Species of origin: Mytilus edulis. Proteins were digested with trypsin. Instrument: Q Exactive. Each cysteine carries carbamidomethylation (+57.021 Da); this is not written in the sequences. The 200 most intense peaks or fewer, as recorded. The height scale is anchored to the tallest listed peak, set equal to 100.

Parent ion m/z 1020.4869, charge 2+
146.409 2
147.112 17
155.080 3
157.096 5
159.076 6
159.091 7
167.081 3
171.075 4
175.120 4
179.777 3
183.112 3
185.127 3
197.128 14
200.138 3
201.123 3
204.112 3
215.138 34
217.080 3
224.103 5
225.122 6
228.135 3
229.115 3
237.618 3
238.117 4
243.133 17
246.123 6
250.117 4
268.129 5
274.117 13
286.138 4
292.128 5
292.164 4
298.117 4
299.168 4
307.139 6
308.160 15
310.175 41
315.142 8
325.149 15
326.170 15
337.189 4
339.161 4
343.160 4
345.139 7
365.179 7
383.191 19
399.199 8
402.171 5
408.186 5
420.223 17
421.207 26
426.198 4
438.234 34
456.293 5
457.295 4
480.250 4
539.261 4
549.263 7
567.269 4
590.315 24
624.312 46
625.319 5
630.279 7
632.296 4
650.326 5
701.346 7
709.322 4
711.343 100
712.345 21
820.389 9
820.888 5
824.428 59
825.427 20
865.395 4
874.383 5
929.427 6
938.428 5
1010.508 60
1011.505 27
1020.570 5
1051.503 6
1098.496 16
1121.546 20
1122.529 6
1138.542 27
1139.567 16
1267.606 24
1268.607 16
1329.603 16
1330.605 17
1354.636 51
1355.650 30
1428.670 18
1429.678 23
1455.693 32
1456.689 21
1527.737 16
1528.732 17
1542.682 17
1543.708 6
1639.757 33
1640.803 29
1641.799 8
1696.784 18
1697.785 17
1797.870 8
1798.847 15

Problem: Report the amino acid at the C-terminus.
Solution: Lysine [K].

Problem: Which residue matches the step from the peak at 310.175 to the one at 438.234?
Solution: It works out to 128.059, which fits glutamine (Q) (residue mass 128.059).

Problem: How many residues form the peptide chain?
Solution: Length: 17 residues.

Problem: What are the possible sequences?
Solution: ELTGPSTSEQWLSWQYK, probability 99%

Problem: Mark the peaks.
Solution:
147.112	y1
155.080	GP internal
159.076	TG internal
159.091	immonium W
183.112	LS-H2O internal
201.123	LS internal
215.138	a2
217.080	SE internal
225.122	b2-H2O
243.133	b2
246.123	SW-CO internal
268.129	PST-H2O internal
274.117	SW internal
286.138	PST internal
292.128	QY internal
292.164	y2-H2O
310.175	y2
315.142	QW internal
326.170	b3-H2O
343.160	TGPS internal
345.139	SEQ internal
383.191	b4-H2O
420.223	y3-H2O
421.207	y3-NH3
438.234	y3
624.312	y4
625.319	y4+i
711.343	y5
712.345	y5+i
820.389	y13^2
820.888	y13^2+i
824.428	y6
825.427	y6+i
1010.508	y7
1011.505	y7+i
1121.546	y8-NH3
1267.606	y9
1268.607	y9+i
1354.636	y10
1355.650	y10+i
1455.693	y11
1456.689	y11+i
1639.757	y13
1696.784	y14
1697.785	y14+i